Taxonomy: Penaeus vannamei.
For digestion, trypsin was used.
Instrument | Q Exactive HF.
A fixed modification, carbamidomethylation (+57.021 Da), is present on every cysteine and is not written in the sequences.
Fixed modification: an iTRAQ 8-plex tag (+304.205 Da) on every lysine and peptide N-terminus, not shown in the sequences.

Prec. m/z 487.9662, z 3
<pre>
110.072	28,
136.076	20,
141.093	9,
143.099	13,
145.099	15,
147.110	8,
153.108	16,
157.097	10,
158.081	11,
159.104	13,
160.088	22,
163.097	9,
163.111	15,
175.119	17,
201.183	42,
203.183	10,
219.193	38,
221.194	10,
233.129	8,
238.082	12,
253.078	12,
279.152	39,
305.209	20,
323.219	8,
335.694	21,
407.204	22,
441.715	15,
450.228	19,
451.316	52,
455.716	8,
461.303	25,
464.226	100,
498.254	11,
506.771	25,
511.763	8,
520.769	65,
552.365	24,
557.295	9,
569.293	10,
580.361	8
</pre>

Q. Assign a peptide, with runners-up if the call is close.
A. HDLIVEK, probability 0.90

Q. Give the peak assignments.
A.
451.316  y1
279.152  b2^2+
110.072  imm(H)
335.694  b3^2+
305.209  cleaved tag
557.295  b2
580.361  y2

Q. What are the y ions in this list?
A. y1 and y2.